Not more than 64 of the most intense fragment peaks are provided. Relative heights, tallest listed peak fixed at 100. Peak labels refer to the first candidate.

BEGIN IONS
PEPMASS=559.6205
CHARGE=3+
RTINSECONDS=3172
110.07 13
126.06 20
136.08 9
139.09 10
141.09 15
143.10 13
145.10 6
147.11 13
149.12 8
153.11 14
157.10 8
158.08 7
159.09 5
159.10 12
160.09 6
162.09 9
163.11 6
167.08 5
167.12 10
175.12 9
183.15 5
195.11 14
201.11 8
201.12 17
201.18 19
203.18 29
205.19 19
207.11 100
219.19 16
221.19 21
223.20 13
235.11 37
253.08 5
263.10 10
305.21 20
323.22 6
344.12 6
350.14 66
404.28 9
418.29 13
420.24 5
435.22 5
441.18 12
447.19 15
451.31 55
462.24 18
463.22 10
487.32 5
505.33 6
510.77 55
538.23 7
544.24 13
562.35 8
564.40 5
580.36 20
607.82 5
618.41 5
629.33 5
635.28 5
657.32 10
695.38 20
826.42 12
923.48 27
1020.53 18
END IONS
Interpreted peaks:
451.31: y1 +K[iTRAQ8plex]
580.36: y2 +E
695.38: y3 +D
826.42: y4 +M
923.48: y5 +P
462.24: y5^2
1020.53: y6 +P
510.77: y6^2
607.82: y8^2 +PP
235.11: b2 +SF
350.14: b3 +D
463.22: b4 +I
657.32: b6 +PP
562.35: y2-H2O
207.11: a2
435.22: a4
629.33: a6
167.12: int. PP-CO
195.11: int. PP
263.10: int. FD
344.12: int. PMD
441.18: int. PPMD
538.23: int. PPPMD
635.28: int. PPPPMD
Sequence: SFDIPPPPMDEK[iTRAQ8plex]
Certainty: 0.99
PTMs: an iTRAQ 8-plex tag on K12; Calculated mass: 1675.8434 Da; Error: -2.2 ppm; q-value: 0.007

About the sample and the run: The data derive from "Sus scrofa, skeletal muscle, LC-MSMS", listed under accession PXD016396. The sample comes from Sus scrofa domesticus. Enzyme: trypsin. MS2 spectra: HCD, acquired on Orbitrap Fusion.